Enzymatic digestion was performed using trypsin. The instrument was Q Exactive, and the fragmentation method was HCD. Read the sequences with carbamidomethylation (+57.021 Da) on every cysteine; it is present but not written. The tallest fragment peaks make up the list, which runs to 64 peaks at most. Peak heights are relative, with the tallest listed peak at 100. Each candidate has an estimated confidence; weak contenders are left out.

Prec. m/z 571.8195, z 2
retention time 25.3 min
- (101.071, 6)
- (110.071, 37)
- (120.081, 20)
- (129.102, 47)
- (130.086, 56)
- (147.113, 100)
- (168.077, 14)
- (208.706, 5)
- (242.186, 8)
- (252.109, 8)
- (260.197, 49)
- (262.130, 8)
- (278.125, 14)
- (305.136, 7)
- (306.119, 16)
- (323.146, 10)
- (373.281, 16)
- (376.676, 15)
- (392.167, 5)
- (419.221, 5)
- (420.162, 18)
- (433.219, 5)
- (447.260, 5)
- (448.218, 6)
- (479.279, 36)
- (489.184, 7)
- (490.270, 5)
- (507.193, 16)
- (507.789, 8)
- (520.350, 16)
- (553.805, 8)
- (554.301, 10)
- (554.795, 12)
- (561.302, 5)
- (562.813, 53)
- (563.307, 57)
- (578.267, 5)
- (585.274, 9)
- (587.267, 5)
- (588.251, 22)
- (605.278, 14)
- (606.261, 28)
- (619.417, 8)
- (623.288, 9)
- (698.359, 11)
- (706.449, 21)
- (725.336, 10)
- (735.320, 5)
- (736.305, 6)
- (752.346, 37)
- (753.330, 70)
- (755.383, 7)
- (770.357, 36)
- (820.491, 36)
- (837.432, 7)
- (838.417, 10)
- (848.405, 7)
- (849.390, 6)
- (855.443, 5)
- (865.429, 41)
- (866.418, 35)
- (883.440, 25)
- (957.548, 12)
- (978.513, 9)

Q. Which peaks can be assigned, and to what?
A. 147.113 -> y1 +K, 260.197 -> y2 +I, 373.281 -> y3 +L, 520.350 -> y4 +F, 619.417 -> y5 +V, 706.449 -> y6 +S, 820.491 -> y7 +N, 957.548 -> y8 +H, 479.279 -> y8++, 507.789 -> y9++ +G, 323.146 -> b3 +QGH, 623.288 -> b6 +NSV, 770.357 -> b7 +F, 883.440 -> b8 +L, 129.102 -> y1-H2O, 130.086 -> y1-NH3, 242.186 -> y2-H2O, 168.077 -> b2-H2O, 305.136 -> b3-H2O, 306.119 -> b3-NH3, 420.162 -> b4-NH3, 507.193 -> b5-NH3, 605.278 -> b6-H2O, 606.261 -> b6-NH3, 752.346 -> b7-H2O, 753.330 -> b7-NH3, 376.676 -> b7-H2O++, 865.429 -> b8-H2O, 866.418 -> b8-NH3, 433.219 -> b8-H2O++, 978.513 -> b9-H2O, 101.071 -> a1, 855.443 -> a8, 562.813 -> precursor-H2O++, 563.307 -> precursor-NH3++, 252.109 -> HN internal, 447.260 -> SVFL internal, 448.218 -> NSVF internal, 110.071 -> H immonium, 120.081 -> F immonium

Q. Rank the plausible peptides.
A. QGHNSVFLIK
Conf.: almost certain, 99%

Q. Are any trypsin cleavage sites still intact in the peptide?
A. None.

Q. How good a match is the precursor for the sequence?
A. Calculated m/z: 571.8195; error: 0.0 ppm.

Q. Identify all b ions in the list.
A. b3, b6, b7 and b8.

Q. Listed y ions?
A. y1, y2, y3, y4, y5, y6, y7, y8 and y9.